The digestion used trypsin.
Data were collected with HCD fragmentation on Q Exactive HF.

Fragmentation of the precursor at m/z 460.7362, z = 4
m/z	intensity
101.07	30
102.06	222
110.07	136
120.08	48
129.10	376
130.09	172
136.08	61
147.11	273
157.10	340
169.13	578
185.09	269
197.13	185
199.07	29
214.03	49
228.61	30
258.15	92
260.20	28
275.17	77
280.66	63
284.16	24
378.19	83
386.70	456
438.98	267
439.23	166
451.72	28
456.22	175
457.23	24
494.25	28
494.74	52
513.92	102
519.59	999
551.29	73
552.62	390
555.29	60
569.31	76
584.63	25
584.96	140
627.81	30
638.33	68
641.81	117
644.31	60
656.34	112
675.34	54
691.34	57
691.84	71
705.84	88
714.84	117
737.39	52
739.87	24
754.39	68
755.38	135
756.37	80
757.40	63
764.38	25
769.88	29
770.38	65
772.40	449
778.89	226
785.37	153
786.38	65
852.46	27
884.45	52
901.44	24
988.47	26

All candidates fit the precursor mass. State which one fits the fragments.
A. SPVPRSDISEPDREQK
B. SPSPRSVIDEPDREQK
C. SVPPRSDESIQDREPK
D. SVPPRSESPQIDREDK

Option: A; peptide: SPVPRSDISEPDREQK.

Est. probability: 99%
Annotated peaks:
101.07: Imm-Q
102.06: Imm-E
129.10: y1-H2O
130.09: y1-NH3
147.11: y1
157.10: a2
169.13: internal-PV-CO
185.09: b2
197.13: internal-PV
258.15: y2-NH3
275.17: y2
280.66: y4^2
284.16: b3
378.19: y6-NH3^2
386.70: y6^2
438.98: y15^4
439.23: y15^4 M+1
456.22: internal-PRSD
494.74: y8^2
519.59: y13^3
551.29: y9^2
552.62: y14^3
569.31: internal-PRSDI
584.96: y15^3
656.34: internal-PRSDIS
675.34: y5
754.39: y6-H2O
755.38: y6-NH3
769.88: y13-H2O^2
770.38: y13-NH3^2
772.40: y6
778.89: y13^2
852.46: b8
901.44: y7
988.47: y8